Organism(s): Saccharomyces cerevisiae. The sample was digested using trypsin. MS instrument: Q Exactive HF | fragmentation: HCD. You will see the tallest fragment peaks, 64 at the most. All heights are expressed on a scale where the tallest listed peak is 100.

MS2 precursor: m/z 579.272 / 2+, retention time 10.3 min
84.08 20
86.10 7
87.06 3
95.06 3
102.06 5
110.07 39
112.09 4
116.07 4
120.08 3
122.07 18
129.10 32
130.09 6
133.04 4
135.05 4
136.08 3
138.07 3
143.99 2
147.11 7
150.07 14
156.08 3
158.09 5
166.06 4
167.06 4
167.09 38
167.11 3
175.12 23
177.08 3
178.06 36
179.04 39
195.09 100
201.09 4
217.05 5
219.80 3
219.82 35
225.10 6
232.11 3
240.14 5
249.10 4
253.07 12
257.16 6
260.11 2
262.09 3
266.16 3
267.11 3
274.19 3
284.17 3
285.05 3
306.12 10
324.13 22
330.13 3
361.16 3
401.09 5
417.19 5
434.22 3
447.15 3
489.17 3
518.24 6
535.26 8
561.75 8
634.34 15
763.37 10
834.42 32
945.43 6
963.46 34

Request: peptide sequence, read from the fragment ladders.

The precursor appears at m/z 579.272 with charge 2+; its neutral mass is 1156.529 Da.

y series from the C-terminal end, starting value H2O + H+ (19.018):
y1 175.12: +156.10 = R
y2 274.19: +99.07 = V
y3 434.22: +160.03 = C(+57.02)
y4 535.26: +101.04 = T
y5 634.34: +99.08 = V
y6 763.37: +129.03 = E
y7 834.42: +71.05 = A
y8 963.46: +129.04 = E
Remainder from the last y ion to MH+: 194.08 = tentatively G + H, order unknown

From the N-terminus, the b series, with one proton (1.007) as its origin:
b2 195.09: +194.08 = tentatively G + H, order unknown
b3 324.13: +129.04 = E

Combined: [gap 194.08]EAEVTC[Carbamidomethyl]VR. These steps give only the mass of each gap.

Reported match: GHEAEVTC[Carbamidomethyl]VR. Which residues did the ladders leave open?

The gap of 194.08 is GH, calculated 194.080.
Whole peptide: calculated 1156.530 Da, measured 1156.529.

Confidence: 99%
Matched peaks: y1 at 175.12, y2 at 274.19, y3 at 434.22, y4 at 535.26, y5 at 634.34, y6 at 763.37, y7 at 834.42, y8 at 963.46, b2 at 195.09, b3 at 324.13, y1-17 at 158.09, y2-17 at 257.16, y3-17 at 417.19, y4-17 at 518.24, y8-18 at 945.43, b2-18 at 177.08, b3-18 at 306.12, a2 at 167.09, internal EA at 201.09, internal C[Carbamidomethyl]V-28 at 232.11, internal C[Carbamidomethyl]V at 260.11, internal TC[Carbamidomethyl] at 262.09, internal EAE at 330.13, internal VTC[Carbamidomethyl] at 361.16, immonium E at 102.06, immonium H at 110.07, immonium R-17 at 112.09, immonium C(cam) at 133.04